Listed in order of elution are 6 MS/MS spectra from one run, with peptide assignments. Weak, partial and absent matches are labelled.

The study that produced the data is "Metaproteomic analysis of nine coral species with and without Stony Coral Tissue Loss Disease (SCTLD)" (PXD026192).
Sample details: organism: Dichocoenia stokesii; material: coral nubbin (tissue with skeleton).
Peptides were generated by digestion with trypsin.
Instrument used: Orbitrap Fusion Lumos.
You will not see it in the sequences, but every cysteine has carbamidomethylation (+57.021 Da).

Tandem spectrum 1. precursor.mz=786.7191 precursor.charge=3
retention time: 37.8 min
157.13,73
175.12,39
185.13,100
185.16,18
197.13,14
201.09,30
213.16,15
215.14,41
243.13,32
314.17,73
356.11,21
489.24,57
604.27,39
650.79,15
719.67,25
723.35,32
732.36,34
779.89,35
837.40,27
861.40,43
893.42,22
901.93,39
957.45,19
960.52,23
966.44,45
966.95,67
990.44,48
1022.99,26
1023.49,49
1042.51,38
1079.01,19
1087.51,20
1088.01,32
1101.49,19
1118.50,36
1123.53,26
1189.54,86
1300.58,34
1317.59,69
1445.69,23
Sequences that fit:
- LAELEEDLKQAEED(me)KNNAER [possible, 40%]
- LAELEEDLKQAE(me)EDKNNAER [unlikely, 20%]
- LAELEEDLKQAEE(me)DKNNAER [unlikely, 15%]
- LAELEEDLKQAEEDK(me)NNAER [unlikely, 5%]
Same sequence; the site is what is uncertain.
Peaks accounted for under the best match: 157.13 = a2, 175.12 = y1, 185.13 = b2, 201.09 = int(AE), 215.14 = int(EL-CO), 243.13 = int(EL), 314.17 = b3, 489.24 = y4, 650.79 = y11-NH3++, 723.35 = y12++, 779.89 = y13++, 837.40 = y14++, 901.93 = y15++, 957.45 = y16-H2O++, 966.44 = y16++, 966.95 = y16++ isotope, 1022.99 = y17++, 1023.49 = y17++ isotope, 1087.51 = y18++, 1088.01 = y18++ isotope, 1118.50 = y9, 1189.54 = y10, 1300.58 = y11-NH3, 1317.59 = y11, 1445.69 = y12

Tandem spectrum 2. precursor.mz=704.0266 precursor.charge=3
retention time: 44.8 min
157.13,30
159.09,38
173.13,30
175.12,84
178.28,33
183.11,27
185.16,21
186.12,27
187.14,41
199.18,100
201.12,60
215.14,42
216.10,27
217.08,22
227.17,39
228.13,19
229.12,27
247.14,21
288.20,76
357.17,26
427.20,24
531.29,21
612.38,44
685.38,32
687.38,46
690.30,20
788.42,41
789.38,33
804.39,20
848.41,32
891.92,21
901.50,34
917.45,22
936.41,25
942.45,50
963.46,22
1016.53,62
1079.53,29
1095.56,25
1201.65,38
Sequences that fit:
- LLTSSEDYGKDLTGVQN(deam)LR [probable, 95%]
Mods: deamidation on N17 | Share of listed intensity explained: 63% | Cleavages seen: 11 of 18 | Stretches of unproven order: S5-Y8, G9-K10, G14-V15, Q16-N17
Peaks accounted for: 175.12 = y1, 186.12 = int(GK), 187.14 = int(LT-CO), 199.18 = a2, 201.12 = int(DL-CO), 215.14 = int(LT), 217.08 = int(SE), 227.17 = b2, 228.13 = int(VQ), 229.12 = int(DL), 288.20 = y2, 357.17 = int(QN(deam)L), 531.29 = y4, 687.38 = y6, 788.42 = y7, 848.41 = y15++, 891.92 = y16++, 901.50 = y8, 942.45 = y17++, 1016.53 = y9, 1201.65 = y11

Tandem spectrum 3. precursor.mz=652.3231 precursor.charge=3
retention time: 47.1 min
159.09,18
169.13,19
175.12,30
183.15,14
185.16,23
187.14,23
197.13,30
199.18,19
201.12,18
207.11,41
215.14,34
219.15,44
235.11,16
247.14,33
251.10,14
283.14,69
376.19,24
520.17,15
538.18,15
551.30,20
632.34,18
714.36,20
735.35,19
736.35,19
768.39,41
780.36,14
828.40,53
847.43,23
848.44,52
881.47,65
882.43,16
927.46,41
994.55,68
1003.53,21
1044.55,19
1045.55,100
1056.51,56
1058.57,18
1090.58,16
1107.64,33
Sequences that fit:
- FYN(deam)GDSYIILNTYKDK [possible, 60%]
- FYNGDSYIILNTYKDK with an M+1 precursor [unlikely, 30%]
Either deamidation, or the instrument picked a heavier isotope.
Peaks accounted for under the best match: 283.14 = a2, 376.19 = y6-NH3++, 768.39 = y6, 881.47 = y7, 994.55 = y8, 1107.64 = y9

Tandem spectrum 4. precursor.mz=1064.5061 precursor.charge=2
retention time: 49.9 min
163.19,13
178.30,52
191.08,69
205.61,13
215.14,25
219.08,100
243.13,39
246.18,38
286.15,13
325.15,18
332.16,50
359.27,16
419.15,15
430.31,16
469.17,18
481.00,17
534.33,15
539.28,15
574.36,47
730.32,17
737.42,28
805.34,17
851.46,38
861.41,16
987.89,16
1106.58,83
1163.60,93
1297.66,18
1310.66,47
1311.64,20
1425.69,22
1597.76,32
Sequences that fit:
- TMIDAGNDFGPGTNYGSALVK [confident, 98%]
Mods: none | Share of listed intensity explained: 41% | Cleavages seen: 10 of 20 | Stretches of unproven order: T1-N7, P11-T13, G16-S17, V20-K21
Peaks accounted for: 246.18 = y2, 359.27 = y3, 430.31 = y4, 574.36 = y6, 737.42 = y7, 851.46 = y8, 1106.58 = y11, 1163.60 = y12, 1310.66 = y13, 1425.69 = y14

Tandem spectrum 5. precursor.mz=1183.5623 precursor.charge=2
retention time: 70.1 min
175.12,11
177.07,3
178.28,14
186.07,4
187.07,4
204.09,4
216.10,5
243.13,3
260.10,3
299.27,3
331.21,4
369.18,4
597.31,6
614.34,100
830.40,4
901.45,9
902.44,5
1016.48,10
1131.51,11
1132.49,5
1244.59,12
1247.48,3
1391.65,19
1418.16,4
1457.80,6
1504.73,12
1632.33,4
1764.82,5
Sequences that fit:
- EGLSSQMQLFLDDATDPWGVR with an M+1 precursor [probable, 95%]
Mods: none | Share of listed intensity explained: 77% | Cleavages seen: 11 of 20 | Stretches of unproven order: E1-G2, L3-Q8, T15-D16, P17-W18, G19-V20
Peaks accounted for: 175.12 = y1, 187.07 = b2, 216.10 = int(SQ), 260.10 = int(QM), 331.21 = y3, 369.18 = b4-H2O, 597.31 = y5-NH3, 614.34 = y5, 830.40 = y7, 901.45 = y8, 1016.48 = y9, 1131.51 = y10, 1244.59 = y11, 1391.65 = y12, 1504.73 = y13

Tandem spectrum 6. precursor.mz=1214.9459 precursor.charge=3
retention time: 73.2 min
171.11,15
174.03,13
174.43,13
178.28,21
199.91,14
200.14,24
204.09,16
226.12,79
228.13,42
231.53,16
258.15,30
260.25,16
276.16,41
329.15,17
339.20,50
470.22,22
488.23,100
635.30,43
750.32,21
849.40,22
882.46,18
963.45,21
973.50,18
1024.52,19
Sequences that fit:
- NLNLAFEVAETQLEIPQLLEAEDVNVDFPDEK [possible, 60%]
Peaks accounted for: 171.11 = int(VA), 200.14 = a2, 226.12 = int(PQ), 228.13 = b2, 258.15 = y2-H2O, 276.16 = y2, 329.15 = int(DVN), 339.20 = int(IPQ), 488.23 = y4, 635.30 = y5, 849.40 = y7, 963.45 = y8